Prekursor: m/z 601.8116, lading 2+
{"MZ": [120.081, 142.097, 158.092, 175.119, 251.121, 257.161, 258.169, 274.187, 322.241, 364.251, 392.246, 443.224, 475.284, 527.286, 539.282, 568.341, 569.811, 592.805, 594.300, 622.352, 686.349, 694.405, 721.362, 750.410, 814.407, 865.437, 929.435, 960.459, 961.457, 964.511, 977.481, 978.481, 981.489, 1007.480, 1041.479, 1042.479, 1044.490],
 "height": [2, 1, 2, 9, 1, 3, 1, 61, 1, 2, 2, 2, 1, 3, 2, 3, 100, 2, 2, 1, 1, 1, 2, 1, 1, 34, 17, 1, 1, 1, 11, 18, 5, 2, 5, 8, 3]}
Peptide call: (tmtpro)-SM(ox)FQDVR
Confidence: near certain
Modified residues: a TMTpro tag on the N-terminus and oxidation on M2
Monoisotopic mass: 1201.6086 Da
Precursor mass error: +0.0 ppm
Intensity explained: 77%
Backbone bonds with an ion: 6 of 6
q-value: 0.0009
From protein: Cytosolic purine 5'-nucleotidase (Nt5c2, Q3V1L4)
Protein's organism: Mus musculus
Precursor neutral mass: 1201.609 Da
Order not fixed by the main ion series: none
Assignments:
* 569.81 = precursor-CH4SO++
* 274.19 = y2+
* 865.44 = b5-CH4SO+
* 929.44 = b5+
* 175.12 = y1+
* 257.16 = y2-NH3+
* 392.25 = b1+
* 158.09 = y1-NH3+
* 120.08 = imm. F
* 364.25 = a1+
* 592.81 = precursor-H2O++
* 539.28 = b2+
* 750.41 = b4-CH4SO+
* 622.35 = b3-CH4SO+
* 814.41 = b4+
* 686.35 = b3+
* 964.51 = b6-CH4SO+
* 475.28 = b2-CH4SO+

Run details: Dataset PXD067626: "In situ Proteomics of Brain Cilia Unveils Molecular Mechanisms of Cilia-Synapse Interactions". The biological material was derived from Mus musculus. Conditions of this sample: extract: streptavidin-enriched biotinylated proteins; fraction: fraction 4. Proteins were cut into peptides with trypsin. Fragmentation technique: HCD.